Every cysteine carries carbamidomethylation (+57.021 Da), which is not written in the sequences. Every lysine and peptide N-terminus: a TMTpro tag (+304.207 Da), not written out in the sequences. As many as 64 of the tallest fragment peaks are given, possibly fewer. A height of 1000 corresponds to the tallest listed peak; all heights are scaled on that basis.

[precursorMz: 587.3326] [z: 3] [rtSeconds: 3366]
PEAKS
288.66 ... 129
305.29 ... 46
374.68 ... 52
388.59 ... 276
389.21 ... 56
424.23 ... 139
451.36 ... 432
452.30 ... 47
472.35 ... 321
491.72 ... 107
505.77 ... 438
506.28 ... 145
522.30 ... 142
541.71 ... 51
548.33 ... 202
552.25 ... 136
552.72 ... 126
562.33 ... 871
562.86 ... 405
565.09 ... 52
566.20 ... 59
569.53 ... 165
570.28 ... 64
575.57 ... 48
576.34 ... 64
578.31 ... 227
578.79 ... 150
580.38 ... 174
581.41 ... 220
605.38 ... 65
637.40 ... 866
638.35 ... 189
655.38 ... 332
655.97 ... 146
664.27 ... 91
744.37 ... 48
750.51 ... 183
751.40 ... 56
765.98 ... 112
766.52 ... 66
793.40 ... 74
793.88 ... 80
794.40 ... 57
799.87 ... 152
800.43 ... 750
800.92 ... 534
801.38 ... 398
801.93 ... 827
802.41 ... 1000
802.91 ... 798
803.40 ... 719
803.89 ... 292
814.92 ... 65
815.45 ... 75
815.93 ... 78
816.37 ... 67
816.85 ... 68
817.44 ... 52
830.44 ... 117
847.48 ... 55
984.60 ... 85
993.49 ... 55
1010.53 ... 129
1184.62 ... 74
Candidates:
#1 RDAEAYLGEK - 0.99
PTMs: only the fixed ones; Calculated mass: 1758.9761 Da; Mass error: -0.1 ppm
Peak assignments: 562.33 (b(7) 2+), 637.40 (y(3)), 505.77 (b(6) 2+), 451.36 (y(1)), 655.38 (b(9) 2+), 388.59 (b(4) 2+), 581.41 (prec-H2O 3+), 548.33 (a(2) or y(7)-H2O 2+), 638.35 (y(3) 13C), 750.51 (y(4)), 580.38 (y(2)), 424.23 (b(5) 2+), 288.66 (b(2) 2+), 1010.53 (b(6)), 984.60 (y(6)), 1184.62 (y(8)), 576.34 (b(2)), 751.40 (y(4) 13C), 847.48 (b(5)), 993.49 (b(6)-NH3), 452.30 (y(1) 13C)

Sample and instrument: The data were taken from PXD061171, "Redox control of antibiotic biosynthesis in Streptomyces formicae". Organism(s): Streptomyces formicae. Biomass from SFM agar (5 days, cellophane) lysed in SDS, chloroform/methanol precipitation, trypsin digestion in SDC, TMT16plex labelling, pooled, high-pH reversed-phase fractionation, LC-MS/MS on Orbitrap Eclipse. Recorded for this sample: material: whole-cell biomass; medium: SFM agar; time: 5 days growth. Enzymatic digestion was performed using trypsin. Instrument = Orbitrap Eclipse; fragmentation = CID. Fragment m/z values are accurate only to about 0.5.